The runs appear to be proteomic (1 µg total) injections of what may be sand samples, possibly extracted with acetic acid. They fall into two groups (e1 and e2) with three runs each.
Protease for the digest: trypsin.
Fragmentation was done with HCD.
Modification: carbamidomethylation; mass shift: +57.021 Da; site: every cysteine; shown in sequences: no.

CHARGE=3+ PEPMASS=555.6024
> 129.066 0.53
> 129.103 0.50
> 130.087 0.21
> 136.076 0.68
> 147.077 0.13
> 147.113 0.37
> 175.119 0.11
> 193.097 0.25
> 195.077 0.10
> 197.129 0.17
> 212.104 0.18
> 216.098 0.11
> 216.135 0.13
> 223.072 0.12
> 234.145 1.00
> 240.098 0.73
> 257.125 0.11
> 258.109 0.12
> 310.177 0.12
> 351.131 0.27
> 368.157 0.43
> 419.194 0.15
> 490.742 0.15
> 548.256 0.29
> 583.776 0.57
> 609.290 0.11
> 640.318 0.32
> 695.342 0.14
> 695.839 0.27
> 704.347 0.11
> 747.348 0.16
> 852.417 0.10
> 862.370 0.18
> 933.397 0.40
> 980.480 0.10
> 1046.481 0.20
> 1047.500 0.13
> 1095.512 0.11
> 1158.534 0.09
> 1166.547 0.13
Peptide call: EQQLADQSRPYDSK, probability 99%
PTMs: none; Calculated mass: 1663.7802 Da; Explained intensity: 67%; Bond coverage: 9 of 13; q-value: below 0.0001
Labelled peaks:
129.10: y1-18
130.09: y1-17
136.08: immonium Y
147.11: y1
216.10: internal QS
216.14: y2-18
234.15: y2
240.10: b2-18
257.13: internal QQ
258.11: b2
368.16: b3-18
490.74: y8^2
548.26: y9^2
583.78: y10^2
609.29: y5
640.32: y11^2
695.34: y12-18^2
695.84: y12-17^2
704.35: y12^2
852.42: y7
980.48: y8
1095.51: y9
1166.55: y10